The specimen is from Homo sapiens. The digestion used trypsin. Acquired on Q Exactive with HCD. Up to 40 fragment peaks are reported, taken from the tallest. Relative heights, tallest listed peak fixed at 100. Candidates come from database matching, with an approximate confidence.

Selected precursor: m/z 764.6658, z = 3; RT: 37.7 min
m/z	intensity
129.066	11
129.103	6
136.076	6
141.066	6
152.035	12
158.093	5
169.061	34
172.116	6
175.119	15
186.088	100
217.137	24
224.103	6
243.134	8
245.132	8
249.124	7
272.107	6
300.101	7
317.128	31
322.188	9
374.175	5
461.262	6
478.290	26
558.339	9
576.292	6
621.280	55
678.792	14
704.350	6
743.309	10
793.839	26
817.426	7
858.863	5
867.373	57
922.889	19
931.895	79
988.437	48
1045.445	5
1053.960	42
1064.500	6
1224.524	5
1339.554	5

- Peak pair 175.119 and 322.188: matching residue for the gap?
  Measured gap 147.069 versus residue mass 147.068: a match to phenylalanine (F).

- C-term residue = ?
  Arginine, symbol R.

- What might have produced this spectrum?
  GQMIEFTEDC[Carbamidomethyl]SC[Carbamidomethyl]LQDRFR
Confidence in the match: firm, 99%

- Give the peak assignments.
  158.093: a2, 169.061: b2-17, 175.119: y1, 186.088: b2, 217.137: internal-MI-28, 243.134: internal-IE, 245.132: internal-MI, 249.124: internal-FT, 300.101: b3-17, 317.128: b3, 322.188: y2, 374.175: internal-MIE, 461.262: y3-17, 478.290: y3, 576.292: y4-17, 621.280: y9(2+), 678.792: y10(2+), 704.350: y5-17, 743.309: y11(2+), 793.839: y12(2+), 817.426: y6-17, 858.863: y13-17(2+), 867.373: y13(2+), 922.889: y14-18(2+), 931.895: y14(2+), 988.437: y15(2+), 1045.445: y16-17(2+), 1053.960: y16(2+), 1064.500: y8-17, 1224.524: y9-17, 1339.554: y10-17